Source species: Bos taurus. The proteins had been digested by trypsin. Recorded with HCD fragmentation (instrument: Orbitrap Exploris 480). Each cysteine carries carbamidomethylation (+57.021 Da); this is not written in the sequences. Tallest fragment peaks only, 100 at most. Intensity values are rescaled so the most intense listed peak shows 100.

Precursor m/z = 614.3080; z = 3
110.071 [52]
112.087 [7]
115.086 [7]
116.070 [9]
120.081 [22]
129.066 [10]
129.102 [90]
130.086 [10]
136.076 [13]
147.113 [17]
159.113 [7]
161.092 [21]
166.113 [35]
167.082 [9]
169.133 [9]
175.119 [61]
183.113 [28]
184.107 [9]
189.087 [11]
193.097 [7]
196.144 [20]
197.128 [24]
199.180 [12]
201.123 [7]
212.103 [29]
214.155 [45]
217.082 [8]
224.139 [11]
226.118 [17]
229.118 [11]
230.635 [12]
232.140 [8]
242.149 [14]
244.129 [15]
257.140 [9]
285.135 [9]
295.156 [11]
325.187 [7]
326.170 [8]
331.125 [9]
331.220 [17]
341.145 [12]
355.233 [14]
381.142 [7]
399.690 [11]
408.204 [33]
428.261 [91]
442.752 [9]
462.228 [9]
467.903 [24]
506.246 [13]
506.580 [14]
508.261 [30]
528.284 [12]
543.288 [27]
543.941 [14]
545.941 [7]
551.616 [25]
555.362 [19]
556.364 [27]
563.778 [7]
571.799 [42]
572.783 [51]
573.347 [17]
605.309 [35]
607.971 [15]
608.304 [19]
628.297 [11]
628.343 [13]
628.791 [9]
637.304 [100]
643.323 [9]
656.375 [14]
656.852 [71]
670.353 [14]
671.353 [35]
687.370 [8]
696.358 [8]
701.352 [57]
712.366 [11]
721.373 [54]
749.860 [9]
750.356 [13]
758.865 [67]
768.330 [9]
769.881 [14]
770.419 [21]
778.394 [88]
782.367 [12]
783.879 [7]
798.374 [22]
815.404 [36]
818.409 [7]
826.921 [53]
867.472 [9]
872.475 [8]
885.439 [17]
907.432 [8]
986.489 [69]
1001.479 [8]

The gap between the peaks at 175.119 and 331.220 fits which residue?
The spacing of 156.101 matches arginine (R), whose residue mass is 156.101.

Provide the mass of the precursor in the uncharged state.
A neutral mass of 1839.902 Da follows from (m/z − 1.00728) × 3.

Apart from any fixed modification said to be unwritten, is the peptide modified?
None to report.

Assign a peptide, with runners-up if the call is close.
TSPNEGLSGNPVDIERR (99%)

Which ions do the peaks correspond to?
778.394 = y14^2 | 656.852 = y12^2 | 175.119 = y1 | 721.373 = y13^2 | 826.921 = y15^2 | 571.799 = y10^2 | 166.113 = y2^2 | 671.353 = y5-17 | 551.616 = y15^3 | 770.419 = y6-17 | 161.092 = a2 | 608.304 = parent-18^3 | 573.347 = y4 | 331.220 = y2 | 769.881 = y14-17^2 | 628.343 = y11^2 | 341.145 = int. PNE | 528.284 = y9^2 | 230.635 = y3^2 | 712.366 = y13-18^2 | 189.087 = b2 | 867.472 = y7-17 | 442.752 = y7^2 | 818.409 = y15-17^2 | 112.087 = immonium R-17